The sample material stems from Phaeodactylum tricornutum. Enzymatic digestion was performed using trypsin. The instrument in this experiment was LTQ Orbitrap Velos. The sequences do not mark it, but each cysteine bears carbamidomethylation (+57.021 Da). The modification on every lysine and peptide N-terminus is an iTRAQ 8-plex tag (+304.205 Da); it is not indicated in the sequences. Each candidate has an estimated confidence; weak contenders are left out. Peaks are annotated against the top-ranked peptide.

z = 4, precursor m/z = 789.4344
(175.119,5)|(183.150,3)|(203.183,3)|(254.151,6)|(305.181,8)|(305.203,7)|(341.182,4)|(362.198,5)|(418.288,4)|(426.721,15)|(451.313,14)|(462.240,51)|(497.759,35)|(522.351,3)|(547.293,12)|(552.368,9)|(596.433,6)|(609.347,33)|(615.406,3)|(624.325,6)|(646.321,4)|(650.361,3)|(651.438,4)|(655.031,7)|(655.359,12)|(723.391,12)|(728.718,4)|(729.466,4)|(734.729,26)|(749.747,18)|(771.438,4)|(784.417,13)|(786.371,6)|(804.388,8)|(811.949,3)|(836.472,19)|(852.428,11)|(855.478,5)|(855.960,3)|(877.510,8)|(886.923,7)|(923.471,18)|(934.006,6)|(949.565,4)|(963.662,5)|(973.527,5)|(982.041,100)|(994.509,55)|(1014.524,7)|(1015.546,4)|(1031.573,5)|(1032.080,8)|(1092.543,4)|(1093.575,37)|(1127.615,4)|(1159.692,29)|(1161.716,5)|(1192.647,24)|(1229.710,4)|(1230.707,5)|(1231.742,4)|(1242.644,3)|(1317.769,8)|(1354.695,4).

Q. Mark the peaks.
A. 175.119 y1 +R | 609.347 y5 | 305.181 y5^2 | 836.472 y8 +GGI | 949.565 y9 +L | 1159.692 y11 +PL | 1317.769 y13 +SA | 811.949 y16^2 +SAF | 855.478 y17^2 +S | 982.041 y20^2 +PGV | 655.031 y20^3 | 1031.573 y21^2 +V | 624.325 b3 +DFG | 723.391 b4 +V | 852.428 b5 +E | 923.471 b6 +A | 994.509 b7 +A | 1093.575 b8 +V | 1192.647 b9 +V | 973.527 y20-NH3^2 | 254.151 VPG internal | 341.182 PGVS internal | 1032.080 y21^2 iso1

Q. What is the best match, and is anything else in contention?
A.
1. DFGVEAAVVPGVSSAFSAPLLGGIPVTHR | near certain